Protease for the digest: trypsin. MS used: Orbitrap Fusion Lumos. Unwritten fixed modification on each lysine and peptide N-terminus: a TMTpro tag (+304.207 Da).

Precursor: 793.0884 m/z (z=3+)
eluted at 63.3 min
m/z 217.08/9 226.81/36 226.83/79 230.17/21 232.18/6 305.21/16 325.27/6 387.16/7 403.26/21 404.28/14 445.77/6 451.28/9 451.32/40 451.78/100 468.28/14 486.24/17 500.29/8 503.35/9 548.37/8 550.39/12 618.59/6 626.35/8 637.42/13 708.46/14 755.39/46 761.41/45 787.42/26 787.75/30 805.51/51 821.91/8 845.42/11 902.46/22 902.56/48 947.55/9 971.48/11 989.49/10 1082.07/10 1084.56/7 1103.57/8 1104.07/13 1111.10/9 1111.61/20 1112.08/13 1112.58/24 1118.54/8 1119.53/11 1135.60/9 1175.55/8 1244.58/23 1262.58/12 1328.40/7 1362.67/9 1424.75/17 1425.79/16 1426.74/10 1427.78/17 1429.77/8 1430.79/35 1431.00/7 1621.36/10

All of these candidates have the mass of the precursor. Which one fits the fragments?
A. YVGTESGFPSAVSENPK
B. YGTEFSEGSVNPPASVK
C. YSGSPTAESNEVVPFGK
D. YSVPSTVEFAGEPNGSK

YGTEFSEGSVNPPASVK, listed as B.

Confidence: 99%
Peak labels: y6 2+ = 451.78; y5 = 805.51; y6 = 902.56; b4 = 755.39; y1 = 451.32; parent-NH3 3+ = 787.42; b9-H2O = 1244.58; b5 = 902.46; y5 2+ = 403.26; intact tag = 305.21; b1 = 468.28; y4 = 708.46; y3 = 637.42; y2 = 550.39; b9 = 1262.58; b7 13C = 1119.53; b6-H2O = 971.48; b6 = 989.49; internal-SE = 217.08; b3 = 626.35; b8 = 1175.55; b7 = 1118.54; y7-NH3 2+ = 500.29